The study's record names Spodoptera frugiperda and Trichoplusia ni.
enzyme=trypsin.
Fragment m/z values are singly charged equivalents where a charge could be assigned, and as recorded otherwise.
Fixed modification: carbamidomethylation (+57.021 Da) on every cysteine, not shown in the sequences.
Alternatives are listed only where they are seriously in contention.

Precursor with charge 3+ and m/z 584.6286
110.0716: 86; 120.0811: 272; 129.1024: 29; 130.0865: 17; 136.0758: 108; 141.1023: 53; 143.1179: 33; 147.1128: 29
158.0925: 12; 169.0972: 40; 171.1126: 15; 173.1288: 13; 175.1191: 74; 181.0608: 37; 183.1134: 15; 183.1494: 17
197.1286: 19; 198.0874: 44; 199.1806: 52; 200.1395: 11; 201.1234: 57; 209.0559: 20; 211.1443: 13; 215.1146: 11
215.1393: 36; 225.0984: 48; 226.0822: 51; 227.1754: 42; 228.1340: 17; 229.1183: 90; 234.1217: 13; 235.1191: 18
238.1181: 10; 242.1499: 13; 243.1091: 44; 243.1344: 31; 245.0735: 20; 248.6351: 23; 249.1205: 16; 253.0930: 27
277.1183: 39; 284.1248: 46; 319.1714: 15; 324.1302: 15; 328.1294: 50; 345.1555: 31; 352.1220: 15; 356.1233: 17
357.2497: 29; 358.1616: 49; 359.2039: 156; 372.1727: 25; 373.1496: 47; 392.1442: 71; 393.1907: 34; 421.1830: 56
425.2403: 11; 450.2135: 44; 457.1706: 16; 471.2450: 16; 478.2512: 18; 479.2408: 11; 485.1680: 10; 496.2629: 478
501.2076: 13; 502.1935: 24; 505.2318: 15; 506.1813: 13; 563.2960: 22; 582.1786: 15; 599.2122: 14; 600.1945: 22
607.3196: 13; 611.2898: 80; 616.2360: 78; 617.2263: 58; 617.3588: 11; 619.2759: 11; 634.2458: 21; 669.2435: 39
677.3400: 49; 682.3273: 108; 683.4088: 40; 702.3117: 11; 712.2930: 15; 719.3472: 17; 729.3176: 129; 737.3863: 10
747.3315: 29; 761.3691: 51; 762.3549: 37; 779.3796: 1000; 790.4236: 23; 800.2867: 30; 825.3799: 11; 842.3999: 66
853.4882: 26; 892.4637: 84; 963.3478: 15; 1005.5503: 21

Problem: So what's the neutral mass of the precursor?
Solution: First m/z − 1.00728, then × 3: 1750.864 Da.

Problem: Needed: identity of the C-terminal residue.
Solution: Residue: arginine (R).

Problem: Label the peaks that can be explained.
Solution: {"175.12": "y1 +R", "359.20": "y3 +PS", "496.26": "y4 +H", "248.64": "y4++", "611.29": "y5 +D", "682.33": "y6 +A", "779.38": "y7 +P", "892.46": "y8 +I", "1005.55": "y9 +L", "243.11": "b2 +QN", "634.25": "b5 +FED", "747.33": "b6 +L", "158.09": "y1-NH3", "478.25": "y4-H2O", "479.24": "y4-NH3", "761.37": "y7-H2O", "762.35": "y7-NH3", "225.10": "b2-H2O", "226.08": "b2-NH3", "373.15": "b3-NH3", "501.21": "b4-H2O", "502.19": "b4-NH3", "616.24": "b5-H2O", "617.23": "b5-NH3", "729.32": "b6-H2O", "842.40": "b7-H2O", "215.11": "a2", "141.10": "PA-CO internal", "169.10": "PA internal", "183.15": "IP-CO internal", "199.18": "LL-CO internal", "201.12": "DL-CO internal", "211.14": "IP internal", "227.18": "LL internal", "229.12": "DL internal", "235.12": "HP internal", "253.09": "DH internal", "277.12": "FE internal", "284.12": "PAD internal", "324.13": "ADH internal", "358.16": "EDL internal", "392.14": "FED internal", "421.18": "PADH internal", "471.25": "EDLL internal", "505.23": "FEDL internal", "110.07": "H immonium", "120.08": "F immonium"}

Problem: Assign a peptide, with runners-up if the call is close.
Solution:
1. QNFEDLLIPADHPSR: 0.99